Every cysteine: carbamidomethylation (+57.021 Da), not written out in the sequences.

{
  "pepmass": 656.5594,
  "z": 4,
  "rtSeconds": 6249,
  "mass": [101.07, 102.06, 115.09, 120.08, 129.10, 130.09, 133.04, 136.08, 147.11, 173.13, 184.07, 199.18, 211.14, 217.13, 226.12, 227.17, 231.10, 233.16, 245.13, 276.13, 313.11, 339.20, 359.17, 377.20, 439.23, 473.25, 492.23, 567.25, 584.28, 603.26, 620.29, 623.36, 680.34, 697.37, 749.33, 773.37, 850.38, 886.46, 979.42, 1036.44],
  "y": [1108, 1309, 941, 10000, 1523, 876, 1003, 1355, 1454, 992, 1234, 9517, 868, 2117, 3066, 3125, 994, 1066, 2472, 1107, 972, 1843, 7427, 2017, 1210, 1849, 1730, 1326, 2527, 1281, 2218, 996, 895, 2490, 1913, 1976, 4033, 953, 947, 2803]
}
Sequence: LLPFNPQLFQNNCGETEQDTEK picked at isotope +1, 90%
Mods: only the fixed ones | Elemental formula: C113H172N30O40S | Intensity explained: 82% | Bonds covered: 9 of 21 | Protein's organism: Homo sapiens | Order not shown by the fragments: P3-C13, T20-E21
Assigned peaks: immonium F at 120.08 | a2 at 199.18 | int(PFN) at 359.17 | y7 at 850.38 | b2 at 227.17 | int(PQ) at 226.12 | y9 at 1036.44 | int(PFNPQ) at 584.28 | int(PFNPQL) at 697.37 | int(PF) at 245.13 | y5 at 620.29 | int(PF-28) at 217.13 | y3 at 377.20 | y6 at 749.33 | int(PQL) at 339.20 | y4 at 492.23 | y1-18 at 129.10 | y1 at 147.11 | immonium E at 102.06 | y5-17 at 603.26 | immonium Q at 101.07 | int(FQ) at 276.13 | immonium C(cam) at 133.04 | int(ET) at 231.10 | y8 at 979.42 | y1-17 at 130.09 | int(LP) at 211.14

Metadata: The origin of the sample is Homo sapiens. Conditions of this sample: material: T lymphocyte nuclei; extract: TiO2 phosphopeptide enrichment; silac mix: resting vs IL-2 stimulated 5 min. Protease used: trypsin. Note that fragmentation was by HCD.